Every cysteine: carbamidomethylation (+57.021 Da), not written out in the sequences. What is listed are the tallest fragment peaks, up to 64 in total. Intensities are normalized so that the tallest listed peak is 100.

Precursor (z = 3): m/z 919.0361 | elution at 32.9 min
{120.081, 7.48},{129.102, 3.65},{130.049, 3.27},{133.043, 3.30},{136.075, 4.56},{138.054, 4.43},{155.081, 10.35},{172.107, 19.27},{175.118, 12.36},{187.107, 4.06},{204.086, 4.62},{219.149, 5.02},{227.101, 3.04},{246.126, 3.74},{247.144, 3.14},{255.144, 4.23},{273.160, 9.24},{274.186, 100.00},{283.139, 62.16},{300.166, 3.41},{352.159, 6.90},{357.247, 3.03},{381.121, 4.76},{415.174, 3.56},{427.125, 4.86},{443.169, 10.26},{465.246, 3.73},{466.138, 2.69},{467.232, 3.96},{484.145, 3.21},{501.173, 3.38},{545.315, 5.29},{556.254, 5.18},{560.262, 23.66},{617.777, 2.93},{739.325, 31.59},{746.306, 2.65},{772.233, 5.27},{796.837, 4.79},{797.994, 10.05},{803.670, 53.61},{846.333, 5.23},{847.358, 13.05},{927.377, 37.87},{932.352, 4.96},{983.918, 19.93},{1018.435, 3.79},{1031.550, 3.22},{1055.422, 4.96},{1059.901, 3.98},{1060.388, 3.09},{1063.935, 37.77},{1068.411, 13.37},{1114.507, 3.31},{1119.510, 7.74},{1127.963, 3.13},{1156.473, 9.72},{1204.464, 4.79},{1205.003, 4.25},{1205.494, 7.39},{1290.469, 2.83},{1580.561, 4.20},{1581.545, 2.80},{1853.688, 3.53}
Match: CGEPGQCICTDGWDGELCDRDVR (99%)
Molecular formula: C108H167N35O42S4 | Error: -0.9 ppm | Share of listed intensity explained: 74% | Residues whose order the peaks leave open: C1-E3, G12-W13, G15-E16, L17-D19, R20-D21
Annotated peaks: 175.118 y1+ | 274.186 y2+ | 545.315 y4+ | 273.160 y4++ | 467.232 y7++ | 1119.510 y9+ | 560.262 y9++ | 617.777 y10++ | 739.325 y12++ | 796.837 y13++ | 847.358 y14++ | 927.377 y15++ | 983.918 y16++ | 1063.935 y17++ | 1127.963 y18++ | 1156.473 y19++ | 1205.003 y20++ | 803.670 y20+++ | 501.173 b5+ | 1055.422 y17-NH3++ | 772.233 b7-NH3+ | 133.043 a1+ | 155.081 internal PG | 227.101 internal EP | 283.139 internal PGQ | 443.169 internal PGQC | 556.254 internal PGQCI | 1205.494 y20++ 13C

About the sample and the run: The specimen is from Homo sapiens. Recorded for this sample: material: urine; clinical group: healthy; extract: protein fraction (ultrafiltration retentate, digested); fraction: fraction 3-5; method: LC-MS/MS, Q Exactive. Fragmentation = HCD.